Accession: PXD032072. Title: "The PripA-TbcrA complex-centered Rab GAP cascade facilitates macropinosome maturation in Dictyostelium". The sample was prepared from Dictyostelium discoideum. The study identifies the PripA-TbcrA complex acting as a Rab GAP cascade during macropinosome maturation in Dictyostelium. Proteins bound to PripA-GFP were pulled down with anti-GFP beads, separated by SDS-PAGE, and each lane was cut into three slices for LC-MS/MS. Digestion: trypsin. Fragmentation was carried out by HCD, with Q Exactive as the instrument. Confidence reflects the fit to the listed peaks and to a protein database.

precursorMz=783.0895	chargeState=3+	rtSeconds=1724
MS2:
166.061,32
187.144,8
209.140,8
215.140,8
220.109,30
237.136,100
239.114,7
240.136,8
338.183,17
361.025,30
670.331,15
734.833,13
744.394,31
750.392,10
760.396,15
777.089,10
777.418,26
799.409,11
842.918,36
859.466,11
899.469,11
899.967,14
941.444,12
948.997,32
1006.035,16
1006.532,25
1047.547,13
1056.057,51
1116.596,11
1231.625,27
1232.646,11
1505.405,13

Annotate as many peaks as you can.
760.396  y6
859.466  y7 +V
799.409  y13^2+
842.918  y14^2+ +S
899.469  y15^2+ +I
948.997  y16^2+ +V
1056.057  y18^2+ +TI
237.136  b2 +VH
338.183  b3 +T
1047.547  y18-NH3^2+
209.140  a2
777.089  prec-H2O^3+
777.418  prec-NH3^3+
187.144  TI-CO internal
215.140  TI internal
239.114  HT internal
899.967  y15^2+ iso1

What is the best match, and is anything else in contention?
VHTIVISTQHDEKVTNEQIR (prob. 99%)

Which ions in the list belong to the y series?
y6, y7, y13, y14, y15, y16 and y18.

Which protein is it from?
S-adenosylmethionine synthase (metK, Q54F07), residues 187 to 206.

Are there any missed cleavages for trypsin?
Missed cleavages: 1; C-terminal to K13.

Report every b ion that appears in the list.
b2 and b3.